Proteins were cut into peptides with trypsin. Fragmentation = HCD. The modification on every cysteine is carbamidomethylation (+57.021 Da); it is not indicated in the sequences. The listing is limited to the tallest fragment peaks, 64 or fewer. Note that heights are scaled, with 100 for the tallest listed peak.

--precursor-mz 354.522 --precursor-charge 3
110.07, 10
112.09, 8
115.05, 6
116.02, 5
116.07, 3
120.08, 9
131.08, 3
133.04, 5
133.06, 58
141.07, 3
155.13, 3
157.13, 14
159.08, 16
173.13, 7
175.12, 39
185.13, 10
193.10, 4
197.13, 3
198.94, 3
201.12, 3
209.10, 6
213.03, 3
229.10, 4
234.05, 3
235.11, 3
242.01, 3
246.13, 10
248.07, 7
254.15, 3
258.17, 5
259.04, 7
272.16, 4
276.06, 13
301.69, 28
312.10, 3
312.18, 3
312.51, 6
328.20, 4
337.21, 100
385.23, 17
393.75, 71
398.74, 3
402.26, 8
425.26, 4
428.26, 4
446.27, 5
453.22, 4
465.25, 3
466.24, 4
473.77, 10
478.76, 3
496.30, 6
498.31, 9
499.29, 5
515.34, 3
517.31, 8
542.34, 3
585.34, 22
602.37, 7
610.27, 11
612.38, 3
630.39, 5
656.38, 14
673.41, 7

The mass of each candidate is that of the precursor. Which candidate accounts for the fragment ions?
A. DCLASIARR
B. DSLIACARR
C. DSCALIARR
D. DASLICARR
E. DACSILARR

Answer: A
The b and y ions that match come to 11 for A, 3 for B, 5 for C, 3 for D and 5 for E.

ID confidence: firm, 99%
Ion assignments: 112.09 (Imm-R-NH3); 131.08 (int. AS-CO); 133.04 (Imm-C(cam)); 141.07 (int. AS-H2O); 157.13 (int. LA-CO); 159.08 (int. AS); 173.13 (int. SI-CO); 175.12 (y(1)); 185.13 (int. LA); 201.12 (int. SI); 248.07 (a(2)); 254.15 (int. LAS-H2O); 258.17 (y(4)^2+); 272.16 (int. LAS); 276.06 (b(2)); 301.69 (y(5)^2+); 328.20 (y(6)-H2O^2+); 337.21 (y(6)^2+); 385.23 (y(3)-NH3); 393.75 (y(7)^2+); 402.26 (y(3)); 428.26 (int. SIAR); 465.25 (y(8)-NH3^2+); 473.77 (y(8)^2+); 498.31 (y(4)-NH3); 515.34 (y(4)); 585.34 (y(5)-NH3); 602.37 (y(5)); 656.38 (y(6)-NH3); 673.41 (y(6))